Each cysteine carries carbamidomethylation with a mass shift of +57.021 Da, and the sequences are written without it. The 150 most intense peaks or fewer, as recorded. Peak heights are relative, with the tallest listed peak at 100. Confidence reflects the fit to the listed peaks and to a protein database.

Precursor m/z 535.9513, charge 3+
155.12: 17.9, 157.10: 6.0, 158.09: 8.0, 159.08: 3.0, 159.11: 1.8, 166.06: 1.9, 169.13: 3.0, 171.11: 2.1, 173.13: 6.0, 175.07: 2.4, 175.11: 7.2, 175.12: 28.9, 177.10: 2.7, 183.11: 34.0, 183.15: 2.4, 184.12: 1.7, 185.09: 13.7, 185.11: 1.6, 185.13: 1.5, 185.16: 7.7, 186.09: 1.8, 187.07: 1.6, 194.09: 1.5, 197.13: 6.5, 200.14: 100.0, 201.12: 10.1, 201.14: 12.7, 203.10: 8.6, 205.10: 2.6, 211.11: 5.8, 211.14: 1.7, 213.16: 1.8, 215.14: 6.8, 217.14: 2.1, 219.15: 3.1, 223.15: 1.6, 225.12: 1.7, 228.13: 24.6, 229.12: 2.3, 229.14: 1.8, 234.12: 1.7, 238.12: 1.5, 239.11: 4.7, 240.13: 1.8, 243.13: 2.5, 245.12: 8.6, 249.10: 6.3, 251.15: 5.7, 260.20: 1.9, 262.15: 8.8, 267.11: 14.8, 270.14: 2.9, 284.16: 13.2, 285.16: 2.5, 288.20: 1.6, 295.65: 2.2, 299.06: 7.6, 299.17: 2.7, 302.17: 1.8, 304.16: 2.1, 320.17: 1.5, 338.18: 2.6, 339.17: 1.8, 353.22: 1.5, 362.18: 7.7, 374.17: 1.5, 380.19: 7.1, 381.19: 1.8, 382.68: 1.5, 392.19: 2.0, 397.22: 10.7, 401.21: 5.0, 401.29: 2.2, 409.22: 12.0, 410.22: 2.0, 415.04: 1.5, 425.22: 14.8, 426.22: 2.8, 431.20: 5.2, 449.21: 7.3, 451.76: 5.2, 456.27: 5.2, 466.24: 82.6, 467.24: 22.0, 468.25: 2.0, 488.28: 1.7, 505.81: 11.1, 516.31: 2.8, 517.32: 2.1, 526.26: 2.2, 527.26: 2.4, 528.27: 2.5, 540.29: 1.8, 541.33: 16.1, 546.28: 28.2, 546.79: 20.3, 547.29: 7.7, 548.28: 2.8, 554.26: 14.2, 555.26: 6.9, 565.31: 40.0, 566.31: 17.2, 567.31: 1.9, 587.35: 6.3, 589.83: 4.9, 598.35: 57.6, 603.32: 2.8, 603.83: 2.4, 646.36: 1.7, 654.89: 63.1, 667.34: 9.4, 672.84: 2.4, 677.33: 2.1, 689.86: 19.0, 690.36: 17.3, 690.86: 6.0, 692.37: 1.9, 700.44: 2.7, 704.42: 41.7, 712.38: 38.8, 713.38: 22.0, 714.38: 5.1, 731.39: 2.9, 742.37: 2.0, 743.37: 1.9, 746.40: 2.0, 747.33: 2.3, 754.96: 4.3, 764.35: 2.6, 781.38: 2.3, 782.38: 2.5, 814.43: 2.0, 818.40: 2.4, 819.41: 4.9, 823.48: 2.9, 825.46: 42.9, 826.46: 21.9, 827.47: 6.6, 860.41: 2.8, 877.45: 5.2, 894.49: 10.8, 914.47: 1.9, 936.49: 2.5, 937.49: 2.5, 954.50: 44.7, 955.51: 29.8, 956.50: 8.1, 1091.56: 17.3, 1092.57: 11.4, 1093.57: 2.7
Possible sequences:
1. NLSSLHELFVGFSR (0.99)
Mods: none; Molecular formula: C73H112N20O21; Cleavages seen: 11 of 13; Protein match: Glutathione synthetase (gshB, Q5LWE1); Position in protein: 177-190
Fragment annotation: internal VG 157.10; y1-17 158.09; internal LS-28 173.13; internal SS 175.07; y1 175.12; internal GF-28 177.10; internal LS-18 183.11; internal LS-18 isotope 184.12; a2 200.14; internal LS 201.12; a2 isotope 201.14; internal GF 205.10; b2-17 211.11; internal EL-28 215.14; internal LH-28 223.15; internal EL-18 225.12; b2 228.13; b2 isotope 229.14; internal HE-28 239.11; internal EL 243.13; y2-17 245.12; internal HE-18 249.10; internal LH 251.15; y2 262.15; internal HE 267.11; internal FVG 304.16; internal SLH-18 320.17; internal SLH 338.18; internal LHE-18 362.18; internal LHE 380.19; b7-17^2 382.68; y3-17 392.19; y3 409.22; y3 isotope 410.22; internal SSLH 425.22; y4-17 449.21; y4 466.24; y4 isotope 467.24; y4 2nd isotope 468.25; internal HELF 527.26; y9^2 546.28; y9^2 isotope 546.79; y9^2 2nd isotope 547.29; y5-17 548.28; y5 565.31; y5 isotope 566.31; y5 2nd isotope 567.31; y12^2 689.86; y12^2 isotope 690.36; y12^2 2nd isotope 690.86; y6 712.38; y6 isotope 713.38; y6 2nd isotope 714.38; y13^2 746.40; b7-17 764.35; b7 781.38; y7 825.46; y7 isotope 826.46; y7 2nd isotope 827.47; y8-18 936.49; y8-18 isotope 937.49; y8 954.50; y8 isotope 955.51; y8 2nd isotope 956.50; y9 1091.56; y9 isotope 1092.57; y9 2nd isotope 1093.57

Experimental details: The study covers Alteromonas macleodii and Ruegeria pomeroyi DSS-3. Digestion of the proteins employed trypsin. The peptides were measured on Orbitrap Fusion.